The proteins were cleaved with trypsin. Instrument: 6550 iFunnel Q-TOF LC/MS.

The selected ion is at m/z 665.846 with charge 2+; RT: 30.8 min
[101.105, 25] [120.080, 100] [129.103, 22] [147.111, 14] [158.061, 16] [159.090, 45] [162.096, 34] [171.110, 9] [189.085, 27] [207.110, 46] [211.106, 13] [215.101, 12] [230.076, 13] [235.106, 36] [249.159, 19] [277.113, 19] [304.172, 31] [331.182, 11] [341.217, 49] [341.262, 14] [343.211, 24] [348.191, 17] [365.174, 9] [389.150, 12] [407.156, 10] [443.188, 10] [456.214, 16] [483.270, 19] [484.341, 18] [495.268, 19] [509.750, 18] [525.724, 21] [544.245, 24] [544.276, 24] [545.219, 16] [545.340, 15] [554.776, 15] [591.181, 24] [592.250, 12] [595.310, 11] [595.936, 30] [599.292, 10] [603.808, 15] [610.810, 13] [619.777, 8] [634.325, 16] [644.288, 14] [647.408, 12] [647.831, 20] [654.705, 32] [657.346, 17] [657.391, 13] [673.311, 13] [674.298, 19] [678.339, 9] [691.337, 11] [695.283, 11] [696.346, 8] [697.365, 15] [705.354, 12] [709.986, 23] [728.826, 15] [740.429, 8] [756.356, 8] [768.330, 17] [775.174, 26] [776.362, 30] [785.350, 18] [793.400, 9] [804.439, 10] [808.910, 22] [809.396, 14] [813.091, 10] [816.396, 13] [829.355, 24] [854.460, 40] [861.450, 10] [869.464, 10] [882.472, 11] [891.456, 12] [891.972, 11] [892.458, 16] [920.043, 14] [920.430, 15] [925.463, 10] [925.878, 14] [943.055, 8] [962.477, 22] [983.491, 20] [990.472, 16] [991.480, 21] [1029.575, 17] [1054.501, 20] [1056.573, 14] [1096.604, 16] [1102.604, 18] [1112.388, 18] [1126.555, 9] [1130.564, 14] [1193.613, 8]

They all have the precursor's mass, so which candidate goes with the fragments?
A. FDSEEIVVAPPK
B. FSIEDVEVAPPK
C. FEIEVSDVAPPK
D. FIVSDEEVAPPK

Candidate B, FSIEDVEVAPPK. b and y ions matched: 3 for A, 10 for B, 5 for C and 4 for D.

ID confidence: very high, 99%
Labelled peaks: y1 (147.111), y3 (341.217), y8 (854.460), y9 (983.491), y10 (1096.604), b2 (235.106), b3 (348.191), b5 (592.250), b6 (691.337), b9 (990.472), y1-H2O (129.103), b6-H2O (673.311), a2 (207.110), a9 (962.477), p-NH3(2+) (657.346), imm(F) (120.080)